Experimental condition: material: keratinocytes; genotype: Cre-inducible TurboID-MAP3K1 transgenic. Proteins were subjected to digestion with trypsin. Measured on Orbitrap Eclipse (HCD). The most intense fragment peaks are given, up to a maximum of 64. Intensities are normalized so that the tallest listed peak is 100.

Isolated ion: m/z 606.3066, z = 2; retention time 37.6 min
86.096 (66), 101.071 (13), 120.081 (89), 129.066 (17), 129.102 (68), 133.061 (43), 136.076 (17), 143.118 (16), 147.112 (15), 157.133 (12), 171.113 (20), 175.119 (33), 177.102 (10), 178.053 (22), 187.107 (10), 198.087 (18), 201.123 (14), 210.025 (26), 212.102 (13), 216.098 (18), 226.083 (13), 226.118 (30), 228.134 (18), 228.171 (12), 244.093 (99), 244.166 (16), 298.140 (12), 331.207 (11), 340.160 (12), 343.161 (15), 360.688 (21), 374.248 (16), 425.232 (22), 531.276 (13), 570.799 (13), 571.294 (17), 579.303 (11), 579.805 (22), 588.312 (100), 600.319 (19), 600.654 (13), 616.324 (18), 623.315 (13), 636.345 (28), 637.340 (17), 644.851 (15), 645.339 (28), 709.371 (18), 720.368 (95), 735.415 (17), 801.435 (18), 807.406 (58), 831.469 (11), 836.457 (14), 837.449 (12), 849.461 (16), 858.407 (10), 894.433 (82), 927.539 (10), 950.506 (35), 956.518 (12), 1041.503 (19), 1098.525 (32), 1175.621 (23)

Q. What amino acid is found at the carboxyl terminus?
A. The residue is arginine (R).

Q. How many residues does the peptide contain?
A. Peptide length = 11 residues.

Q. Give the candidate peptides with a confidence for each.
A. LGFSSPYEGVR
Match probability: 0.99
Not ruled out: none

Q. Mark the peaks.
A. y1 at 175.119, y3 at 331.207, y5 at 623.315, y6 at 720.368, y6^2 at 360.688, y7 at 807.406, y8 at 894.433, y9 at 1041.503, y10 at 1098.525, b2 at 171.113, b6-18 at 571.294, a2 at 143.118, imm. L/I at 86.096, imm. F at 120.081, imm. Y at 136.076

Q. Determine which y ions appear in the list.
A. y1, y3, y5, y6, y7, y8, y9 and y10.